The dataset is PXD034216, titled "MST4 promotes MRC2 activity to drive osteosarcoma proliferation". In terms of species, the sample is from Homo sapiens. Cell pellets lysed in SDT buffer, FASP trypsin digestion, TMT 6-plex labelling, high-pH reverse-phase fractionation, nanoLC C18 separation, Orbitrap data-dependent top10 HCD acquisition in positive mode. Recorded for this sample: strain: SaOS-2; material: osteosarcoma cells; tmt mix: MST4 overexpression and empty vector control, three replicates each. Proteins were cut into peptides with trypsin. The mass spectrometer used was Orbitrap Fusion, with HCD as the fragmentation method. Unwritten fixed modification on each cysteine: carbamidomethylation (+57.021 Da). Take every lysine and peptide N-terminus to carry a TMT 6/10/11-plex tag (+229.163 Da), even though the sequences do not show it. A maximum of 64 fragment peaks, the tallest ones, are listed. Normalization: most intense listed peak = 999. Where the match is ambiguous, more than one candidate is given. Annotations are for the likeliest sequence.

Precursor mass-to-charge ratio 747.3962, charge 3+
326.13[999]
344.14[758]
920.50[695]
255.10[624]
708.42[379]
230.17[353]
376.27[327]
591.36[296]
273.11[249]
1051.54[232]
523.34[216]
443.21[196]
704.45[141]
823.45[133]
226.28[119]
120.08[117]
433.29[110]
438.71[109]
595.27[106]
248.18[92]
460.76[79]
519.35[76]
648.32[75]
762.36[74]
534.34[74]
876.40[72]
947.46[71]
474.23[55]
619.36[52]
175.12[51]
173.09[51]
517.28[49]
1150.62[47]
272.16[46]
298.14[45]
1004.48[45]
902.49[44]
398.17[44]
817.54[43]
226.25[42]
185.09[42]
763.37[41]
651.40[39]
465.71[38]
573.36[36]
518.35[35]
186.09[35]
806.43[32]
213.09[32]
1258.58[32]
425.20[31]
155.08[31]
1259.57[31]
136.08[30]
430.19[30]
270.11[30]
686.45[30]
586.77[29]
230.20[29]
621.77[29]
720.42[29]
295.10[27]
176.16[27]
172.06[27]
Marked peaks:
y1 +K: 376.27
y2 +G: 433.29
y3 +T: 534.34
y4 +G: 591.36
y5 +L: 704.45
y6 +I: 817.54
b3 +ESA: 517.28
b4 +M: 648.32
b5 +N: 762.36
b6 +N: 876.40
b7 +A: 947.46
b8 +G: 1004.48
y4-18: 573.36
y5-18: 686.45
b11-18: 1258.58
b11-17: 1259.57
F immonium: 120.08
cleaved tag: 230.17
Matches:
  ESAMNNAGNASFILGTGK | firm
Modified residues: only the fixed ones; Molecular formula: C90[13C]8H160N24[15N]2O31S; Intensity explained: 24%; Bond coverage: 12 of 17; Source protein: Cell division cycle-associated protein 2 (CDCA2, Q69YH5); Taxon: Homo sapiens; Measured neutral mass: 2239.167 Da